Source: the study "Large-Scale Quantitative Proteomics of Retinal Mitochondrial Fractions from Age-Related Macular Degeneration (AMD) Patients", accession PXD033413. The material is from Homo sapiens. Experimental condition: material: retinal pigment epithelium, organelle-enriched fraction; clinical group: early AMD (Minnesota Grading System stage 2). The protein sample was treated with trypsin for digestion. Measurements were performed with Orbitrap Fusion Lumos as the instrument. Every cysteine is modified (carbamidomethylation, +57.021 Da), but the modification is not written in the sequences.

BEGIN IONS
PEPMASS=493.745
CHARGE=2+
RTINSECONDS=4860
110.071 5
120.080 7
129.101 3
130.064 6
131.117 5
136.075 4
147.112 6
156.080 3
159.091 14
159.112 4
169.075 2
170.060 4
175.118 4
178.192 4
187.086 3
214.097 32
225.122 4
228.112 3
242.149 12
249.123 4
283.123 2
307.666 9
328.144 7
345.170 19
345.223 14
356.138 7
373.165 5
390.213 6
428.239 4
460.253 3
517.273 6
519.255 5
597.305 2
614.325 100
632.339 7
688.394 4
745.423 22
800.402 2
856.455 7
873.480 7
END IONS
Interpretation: WWPGDLGR
P(correct): 99%
Formula: C47H63N13O11; Cleavages seen: 6 of 7; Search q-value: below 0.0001; From protein: Peroxisomal acyl-coenzyme A oxidase 2 (ACOX2, Q99424)
Peaks accounted for:
imm. W 159.091
y1 175.118
y6^2 307.666
a2 345.170
y3 345.223
b2 373.165
y4 460.253
y5 517.273
y6 614.325
y7 800.402
Another precursor seems to contribute: IQILEGWK, 2+, precursor 493.79. Ions: y1 147.112, b2 242.149, y3 390.213, y4 519.255, y5 632.339, y6 745.423, y7 873.480